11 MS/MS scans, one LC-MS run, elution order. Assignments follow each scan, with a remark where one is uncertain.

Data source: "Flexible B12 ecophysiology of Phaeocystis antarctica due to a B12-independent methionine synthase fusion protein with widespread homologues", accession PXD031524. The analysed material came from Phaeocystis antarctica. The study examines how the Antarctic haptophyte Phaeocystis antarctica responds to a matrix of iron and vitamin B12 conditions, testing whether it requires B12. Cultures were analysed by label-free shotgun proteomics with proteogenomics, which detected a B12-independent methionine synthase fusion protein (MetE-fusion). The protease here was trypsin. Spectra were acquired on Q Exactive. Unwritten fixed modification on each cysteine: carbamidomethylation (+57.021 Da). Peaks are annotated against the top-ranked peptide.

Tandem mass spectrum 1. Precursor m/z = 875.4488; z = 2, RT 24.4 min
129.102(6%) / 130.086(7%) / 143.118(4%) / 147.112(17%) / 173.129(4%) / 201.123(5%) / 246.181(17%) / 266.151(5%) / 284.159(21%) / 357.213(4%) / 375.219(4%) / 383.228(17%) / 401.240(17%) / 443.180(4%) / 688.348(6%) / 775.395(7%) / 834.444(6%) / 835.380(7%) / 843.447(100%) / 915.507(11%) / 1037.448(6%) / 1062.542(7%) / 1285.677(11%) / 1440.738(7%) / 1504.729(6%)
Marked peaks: -
Proposed peptide: no peptide assigned

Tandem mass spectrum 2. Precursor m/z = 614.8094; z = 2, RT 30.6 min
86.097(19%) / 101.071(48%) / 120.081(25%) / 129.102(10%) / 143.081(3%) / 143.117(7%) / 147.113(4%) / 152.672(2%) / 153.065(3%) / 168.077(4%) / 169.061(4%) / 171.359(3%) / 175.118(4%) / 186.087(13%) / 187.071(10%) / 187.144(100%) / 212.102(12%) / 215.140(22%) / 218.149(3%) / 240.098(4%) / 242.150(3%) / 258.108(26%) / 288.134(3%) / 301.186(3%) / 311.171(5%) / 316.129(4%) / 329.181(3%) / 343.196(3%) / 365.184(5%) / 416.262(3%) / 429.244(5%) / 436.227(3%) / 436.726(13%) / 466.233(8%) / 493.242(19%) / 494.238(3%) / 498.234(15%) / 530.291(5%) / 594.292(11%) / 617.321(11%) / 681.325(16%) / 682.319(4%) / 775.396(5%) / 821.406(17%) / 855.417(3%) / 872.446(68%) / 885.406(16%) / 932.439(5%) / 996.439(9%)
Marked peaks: -
Proposed peptide: not identified

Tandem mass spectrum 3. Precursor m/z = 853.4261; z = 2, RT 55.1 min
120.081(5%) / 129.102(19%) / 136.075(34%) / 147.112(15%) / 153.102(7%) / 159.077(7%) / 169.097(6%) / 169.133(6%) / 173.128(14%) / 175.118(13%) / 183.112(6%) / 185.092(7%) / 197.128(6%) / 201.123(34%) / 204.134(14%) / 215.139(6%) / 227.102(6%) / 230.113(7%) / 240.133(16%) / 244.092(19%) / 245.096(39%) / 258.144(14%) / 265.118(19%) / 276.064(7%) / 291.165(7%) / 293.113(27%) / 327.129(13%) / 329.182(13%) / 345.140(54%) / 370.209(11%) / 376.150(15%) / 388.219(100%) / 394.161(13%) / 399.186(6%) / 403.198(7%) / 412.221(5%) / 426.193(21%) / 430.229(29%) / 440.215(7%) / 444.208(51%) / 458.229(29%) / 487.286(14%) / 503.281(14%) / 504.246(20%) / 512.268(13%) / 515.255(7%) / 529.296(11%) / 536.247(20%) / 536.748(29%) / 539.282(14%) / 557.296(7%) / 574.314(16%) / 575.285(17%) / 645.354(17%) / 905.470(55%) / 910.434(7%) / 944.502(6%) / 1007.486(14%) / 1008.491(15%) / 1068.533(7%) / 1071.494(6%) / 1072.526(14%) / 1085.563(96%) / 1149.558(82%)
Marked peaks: -
Proposed peptide: no confident match

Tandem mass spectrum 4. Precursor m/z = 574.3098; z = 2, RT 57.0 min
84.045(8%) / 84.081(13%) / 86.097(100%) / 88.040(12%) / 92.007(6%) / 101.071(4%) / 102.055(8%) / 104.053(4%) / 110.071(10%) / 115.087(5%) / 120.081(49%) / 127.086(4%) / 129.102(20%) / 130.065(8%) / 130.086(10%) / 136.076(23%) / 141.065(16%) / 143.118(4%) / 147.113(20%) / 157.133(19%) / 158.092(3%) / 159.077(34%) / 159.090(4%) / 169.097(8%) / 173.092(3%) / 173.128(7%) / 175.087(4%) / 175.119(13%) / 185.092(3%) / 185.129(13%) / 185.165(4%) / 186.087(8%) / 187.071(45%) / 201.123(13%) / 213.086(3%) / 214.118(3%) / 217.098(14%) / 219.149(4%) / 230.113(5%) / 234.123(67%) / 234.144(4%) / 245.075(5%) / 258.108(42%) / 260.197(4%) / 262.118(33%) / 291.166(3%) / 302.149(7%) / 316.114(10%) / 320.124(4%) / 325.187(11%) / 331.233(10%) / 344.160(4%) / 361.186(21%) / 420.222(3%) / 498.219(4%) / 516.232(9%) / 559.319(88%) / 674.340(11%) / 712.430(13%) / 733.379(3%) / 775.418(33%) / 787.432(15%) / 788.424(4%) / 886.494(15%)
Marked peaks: -
Proposed peptide: none found

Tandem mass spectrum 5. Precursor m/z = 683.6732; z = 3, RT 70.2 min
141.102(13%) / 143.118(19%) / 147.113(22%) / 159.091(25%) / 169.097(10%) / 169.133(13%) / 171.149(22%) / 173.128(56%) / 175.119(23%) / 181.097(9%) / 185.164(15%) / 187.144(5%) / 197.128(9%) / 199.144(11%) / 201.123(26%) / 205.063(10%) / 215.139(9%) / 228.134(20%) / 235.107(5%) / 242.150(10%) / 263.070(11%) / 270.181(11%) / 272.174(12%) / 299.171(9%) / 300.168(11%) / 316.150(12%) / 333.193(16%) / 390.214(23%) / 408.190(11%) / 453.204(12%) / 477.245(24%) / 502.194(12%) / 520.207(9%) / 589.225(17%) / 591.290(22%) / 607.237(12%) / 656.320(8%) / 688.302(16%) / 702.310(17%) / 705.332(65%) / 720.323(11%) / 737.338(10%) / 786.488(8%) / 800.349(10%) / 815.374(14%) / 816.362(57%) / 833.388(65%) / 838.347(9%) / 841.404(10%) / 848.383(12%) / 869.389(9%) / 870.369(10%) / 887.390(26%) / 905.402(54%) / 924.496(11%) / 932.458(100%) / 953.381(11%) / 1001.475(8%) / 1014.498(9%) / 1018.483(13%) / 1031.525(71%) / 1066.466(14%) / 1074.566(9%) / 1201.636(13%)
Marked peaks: -
Proposed peptide: none found

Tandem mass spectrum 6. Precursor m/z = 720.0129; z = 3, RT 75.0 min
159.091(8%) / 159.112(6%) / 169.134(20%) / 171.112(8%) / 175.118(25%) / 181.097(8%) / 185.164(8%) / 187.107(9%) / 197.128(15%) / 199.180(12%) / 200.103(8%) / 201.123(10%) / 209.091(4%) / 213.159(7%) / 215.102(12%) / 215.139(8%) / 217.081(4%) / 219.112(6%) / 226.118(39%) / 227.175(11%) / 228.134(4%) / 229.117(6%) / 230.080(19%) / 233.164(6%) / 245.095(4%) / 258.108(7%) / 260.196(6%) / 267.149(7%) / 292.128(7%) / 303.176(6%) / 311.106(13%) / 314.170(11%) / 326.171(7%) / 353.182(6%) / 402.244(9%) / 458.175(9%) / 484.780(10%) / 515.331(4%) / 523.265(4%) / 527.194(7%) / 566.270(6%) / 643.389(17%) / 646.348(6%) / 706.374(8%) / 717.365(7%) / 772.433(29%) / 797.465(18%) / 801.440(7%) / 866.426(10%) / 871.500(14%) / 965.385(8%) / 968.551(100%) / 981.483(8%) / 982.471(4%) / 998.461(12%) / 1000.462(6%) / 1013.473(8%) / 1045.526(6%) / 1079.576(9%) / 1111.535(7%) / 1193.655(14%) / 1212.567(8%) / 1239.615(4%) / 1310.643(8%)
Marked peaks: -
Proposed peptide: unknown

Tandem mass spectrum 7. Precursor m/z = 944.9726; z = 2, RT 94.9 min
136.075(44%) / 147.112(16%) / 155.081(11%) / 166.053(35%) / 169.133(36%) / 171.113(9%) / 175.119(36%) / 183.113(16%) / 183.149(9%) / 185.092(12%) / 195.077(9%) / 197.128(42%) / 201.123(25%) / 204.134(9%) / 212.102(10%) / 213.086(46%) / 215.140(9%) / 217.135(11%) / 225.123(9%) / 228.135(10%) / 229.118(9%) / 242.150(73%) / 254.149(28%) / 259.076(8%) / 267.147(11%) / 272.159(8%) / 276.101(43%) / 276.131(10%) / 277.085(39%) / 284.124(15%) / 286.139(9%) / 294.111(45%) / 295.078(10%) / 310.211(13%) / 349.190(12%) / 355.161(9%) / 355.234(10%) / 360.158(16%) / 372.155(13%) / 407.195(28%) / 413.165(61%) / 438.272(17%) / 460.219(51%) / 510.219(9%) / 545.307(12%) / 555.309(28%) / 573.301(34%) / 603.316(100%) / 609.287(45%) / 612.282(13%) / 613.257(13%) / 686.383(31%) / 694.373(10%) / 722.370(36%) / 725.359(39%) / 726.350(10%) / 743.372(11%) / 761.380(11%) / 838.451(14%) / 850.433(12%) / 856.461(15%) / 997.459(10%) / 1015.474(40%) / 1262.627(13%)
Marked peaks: -
Proposed peptide: unidentified

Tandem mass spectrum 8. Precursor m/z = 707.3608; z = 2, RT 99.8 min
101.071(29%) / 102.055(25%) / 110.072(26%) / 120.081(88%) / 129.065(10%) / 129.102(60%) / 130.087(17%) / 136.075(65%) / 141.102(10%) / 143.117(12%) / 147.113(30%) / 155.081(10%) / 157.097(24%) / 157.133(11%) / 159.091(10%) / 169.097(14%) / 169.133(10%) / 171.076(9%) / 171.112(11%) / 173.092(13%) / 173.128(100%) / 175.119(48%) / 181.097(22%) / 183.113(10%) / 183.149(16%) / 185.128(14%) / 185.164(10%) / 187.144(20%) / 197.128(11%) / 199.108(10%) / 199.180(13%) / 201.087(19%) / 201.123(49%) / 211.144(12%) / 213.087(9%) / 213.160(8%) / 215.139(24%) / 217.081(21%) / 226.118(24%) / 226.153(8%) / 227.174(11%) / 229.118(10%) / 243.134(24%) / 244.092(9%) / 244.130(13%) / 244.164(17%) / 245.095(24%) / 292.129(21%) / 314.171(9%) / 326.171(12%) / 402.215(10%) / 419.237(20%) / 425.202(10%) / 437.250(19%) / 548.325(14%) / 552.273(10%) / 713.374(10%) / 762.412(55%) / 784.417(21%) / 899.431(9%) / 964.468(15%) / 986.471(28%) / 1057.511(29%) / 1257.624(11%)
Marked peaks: -
Proposed peptide: no reliable match

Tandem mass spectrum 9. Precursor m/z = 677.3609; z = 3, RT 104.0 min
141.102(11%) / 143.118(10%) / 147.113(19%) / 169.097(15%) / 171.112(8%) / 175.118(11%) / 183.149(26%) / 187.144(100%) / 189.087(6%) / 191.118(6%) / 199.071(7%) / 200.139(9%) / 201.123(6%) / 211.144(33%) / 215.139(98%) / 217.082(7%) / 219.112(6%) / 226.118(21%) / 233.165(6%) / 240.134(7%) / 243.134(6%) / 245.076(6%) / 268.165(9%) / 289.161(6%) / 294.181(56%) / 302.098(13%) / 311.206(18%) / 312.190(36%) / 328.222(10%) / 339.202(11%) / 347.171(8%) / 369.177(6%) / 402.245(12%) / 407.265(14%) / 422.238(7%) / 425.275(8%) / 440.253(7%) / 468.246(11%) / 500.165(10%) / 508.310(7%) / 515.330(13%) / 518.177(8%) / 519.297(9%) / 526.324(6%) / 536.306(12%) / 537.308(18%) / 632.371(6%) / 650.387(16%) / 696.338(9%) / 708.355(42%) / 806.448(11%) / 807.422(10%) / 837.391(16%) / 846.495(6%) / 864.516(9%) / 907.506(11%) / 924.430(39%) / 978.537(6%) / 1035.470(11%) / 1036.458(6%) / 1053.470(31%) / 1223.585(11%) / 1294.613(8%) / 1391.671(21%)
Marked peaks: -
Proposed peptide: none found

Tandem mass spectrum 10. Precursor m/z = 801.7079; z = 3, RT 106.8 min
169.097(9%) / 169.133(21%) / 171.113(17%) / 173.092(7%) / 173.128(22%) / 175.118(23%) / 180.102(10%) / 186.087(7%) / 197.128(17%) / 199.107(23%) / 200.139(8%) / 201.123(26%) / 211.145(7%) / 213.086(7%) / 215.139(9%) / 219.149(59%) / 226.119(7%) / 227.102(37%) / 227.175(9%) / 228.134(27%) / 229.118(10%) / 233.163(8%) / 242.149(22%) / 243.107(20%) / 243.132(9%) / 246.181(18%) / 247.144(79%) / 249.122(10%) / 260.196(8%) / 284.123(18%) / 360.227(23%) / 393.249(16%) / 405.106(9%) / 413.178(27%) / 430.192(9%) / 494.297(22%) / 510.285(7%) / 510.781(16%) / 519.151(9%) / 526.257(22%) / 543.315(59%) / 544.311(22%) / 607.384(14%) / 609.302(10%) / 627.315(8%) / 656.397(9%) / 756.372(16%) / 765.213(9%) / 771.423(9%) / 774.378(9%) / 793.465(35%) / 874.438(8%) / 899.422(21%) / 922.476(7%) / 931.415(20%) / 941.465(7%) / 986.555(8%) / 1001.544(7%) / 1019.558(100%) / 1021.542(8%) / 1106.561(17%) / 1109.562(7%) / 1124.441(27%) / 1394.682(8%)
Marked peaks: y2 +VK 246.181 | y3 +F 393.249 | y3^2 197.128 | y4 +T 494.297 | y5 +L 607.384 | y6 +W 793.465 | y8 +PE 1019.558 | y8^2 510.285 | y11 +DLM[Oxidation] 1394.682 | y14^2 +NCE 899.422 | b2 +VF 247.144 | b3 +I 360.227 | b9 1124.441 | y8-18 1001.544 | a2 219.149 | int(CED) 405.106 | int(PEW) 413.178 | int(DNCE) 519.151 | int(PEWLT) 627.315 | int(PEWLTF) 774.378
Proposed peptide: VFIMDNCEDLM[Oxidation]PEWLTFVK
ID confidence: 98%
Chemical formula: C109H163N23O32S3
Calculated mass: 2402.0997 Da
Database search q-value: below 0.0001

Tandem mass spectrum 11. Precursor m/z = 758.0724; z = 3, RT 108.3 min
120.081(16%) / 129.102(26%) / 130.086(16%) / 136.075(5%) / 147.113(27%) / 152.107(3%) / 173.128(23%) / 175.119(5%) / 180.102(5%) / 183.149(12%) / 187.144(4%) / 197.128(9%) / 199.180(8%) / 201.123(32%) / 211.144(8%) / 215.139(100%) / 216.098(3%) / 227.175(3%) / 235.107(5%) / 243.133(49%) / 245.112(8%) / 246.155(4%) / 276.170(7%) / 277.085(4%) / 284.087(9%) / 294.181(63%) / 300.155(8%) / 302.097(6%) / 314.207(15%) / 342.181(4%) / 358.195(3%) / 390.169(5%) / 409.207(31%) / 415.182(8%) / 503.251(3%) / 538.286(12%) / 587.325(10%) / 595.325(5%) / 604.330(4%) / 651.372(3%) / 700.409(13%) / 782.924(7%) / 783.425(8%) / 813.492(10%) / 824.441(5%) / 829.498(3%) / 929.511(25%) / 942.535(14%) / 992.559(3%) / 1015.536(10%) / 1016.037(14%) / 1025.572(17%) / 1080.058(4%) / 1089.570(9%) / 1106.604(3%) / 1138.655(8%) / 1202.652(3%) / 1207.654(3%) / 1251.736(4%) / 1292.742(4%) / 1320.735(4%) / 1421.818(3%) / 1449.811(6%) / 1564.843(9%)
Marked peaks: -
Proposed peptide: unassigned